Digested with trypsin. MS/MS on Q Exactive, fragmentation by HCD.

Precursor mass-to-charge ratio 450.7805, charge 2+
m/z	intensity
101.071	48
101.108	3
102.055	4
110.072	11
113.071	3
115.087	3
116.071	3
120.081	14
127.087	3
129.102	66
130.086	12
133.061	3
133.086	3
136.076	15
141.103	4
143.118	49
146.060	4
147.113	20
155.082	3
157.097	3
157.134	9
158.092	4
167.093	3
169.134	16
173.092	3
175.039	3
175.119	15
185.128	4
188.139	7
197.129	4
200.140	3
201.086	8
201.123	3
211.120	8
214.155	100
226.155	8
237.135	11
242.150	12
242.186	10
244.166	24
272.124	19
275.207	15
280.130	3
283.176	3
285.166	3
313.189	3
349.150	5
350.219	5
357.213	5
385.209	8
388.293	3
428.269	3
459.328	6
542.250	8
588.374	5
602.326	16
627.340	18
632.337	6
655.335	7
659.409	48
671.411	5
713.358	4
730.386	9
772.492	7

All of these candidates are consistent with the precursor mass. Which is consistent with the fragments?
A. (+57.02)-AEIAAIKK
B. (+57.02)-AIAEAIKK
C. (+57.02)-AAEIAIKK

It's B: (+57.02)-AIAEAIKK.

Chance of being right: 85%
Fragment matches: 214.155 a2, 129.102 y1-H2O, 101.071 a1, 659.409 y6, 147.113 y1, 272.124 int(AEA), 275.207 y2, 130.086 y1-NH3, 242.150 b2, 385.209 int(IAEA), 772.492 y7, 459.328 y4, 588.374 y5, 102.055 imm E, 388.293 y3, 101.108 imm K, 313.189 b3